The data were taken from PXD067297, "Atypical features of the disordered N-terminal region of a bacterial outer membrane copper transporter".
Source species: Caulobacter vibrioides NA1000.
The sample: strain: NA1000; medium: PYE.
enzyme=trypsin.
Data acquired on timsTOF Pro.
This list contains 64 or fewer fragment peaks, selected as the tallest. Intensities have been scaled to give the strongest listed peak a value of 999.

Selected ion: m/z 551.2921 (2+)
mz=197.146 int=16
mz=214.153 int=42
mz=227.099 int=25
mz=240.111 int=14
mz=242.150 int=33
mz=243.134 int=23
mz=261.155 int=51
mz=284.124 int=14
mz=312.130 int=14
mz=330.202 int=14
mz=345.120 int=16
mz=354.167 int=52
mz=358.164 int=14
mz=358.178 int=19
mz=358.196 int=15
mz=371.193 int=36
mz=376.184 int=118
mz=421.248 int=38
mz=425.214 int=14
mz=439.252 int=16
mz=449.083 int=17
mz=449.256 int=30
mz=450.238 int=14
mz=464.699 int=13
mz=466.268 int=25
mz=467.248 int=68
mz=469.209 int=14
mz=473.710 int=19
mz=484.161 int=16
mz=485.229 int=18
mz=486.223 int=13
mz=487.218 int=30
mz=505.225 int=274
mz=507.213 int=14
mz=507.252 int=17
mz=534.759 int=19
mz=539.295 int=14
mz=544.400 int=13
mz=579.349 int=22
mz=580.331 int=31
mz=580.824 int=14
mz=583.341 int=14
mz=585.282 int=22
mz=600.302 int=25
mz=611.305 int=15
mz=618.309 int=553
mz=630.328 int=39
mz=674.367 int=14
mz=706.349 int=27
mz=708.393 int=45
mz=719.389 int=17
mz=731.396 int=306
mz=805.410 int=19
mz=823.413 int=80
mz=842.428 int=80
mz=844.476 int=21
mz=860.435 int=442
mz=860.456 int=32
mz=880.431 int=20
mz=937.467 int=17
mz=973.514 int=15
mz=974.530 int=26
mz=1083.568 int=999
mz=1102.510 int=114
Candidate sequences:
1) QIEILEDGGK - high
Modified residues: none; Elemental formula: C47H80N12O18; Mass error: -1.5 ppm; Explained intensity: 56%; Cleavages seen: 7 of 9; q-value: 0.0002; Neutral mass: 1100.570 Da; Stretches of unproven order: G8-K10
Explained peaks: 261.155 y3 | 376.184 y4 | 505.225 y5 | 618.309 y6 | 731.396 y7 | 860.435 y8 | 973.514 y9 | 242.150 b2 | 371.193 b3 | 487.218 y5-H2O | 600.302 y6-H2O | 842.428 y8-H2O | 354.167 b3-NH3 | 466.268 b4-H2O | 467.248 b4-NH3 | 579.349 b5-H2O | 580.331 b5-NH3 | 708.393 b6-H2O | 823.413 b7-H2O | 937.467 b9-H2O | 214.153 a2 | 243.134 internal-IE | 358.164 internal-LED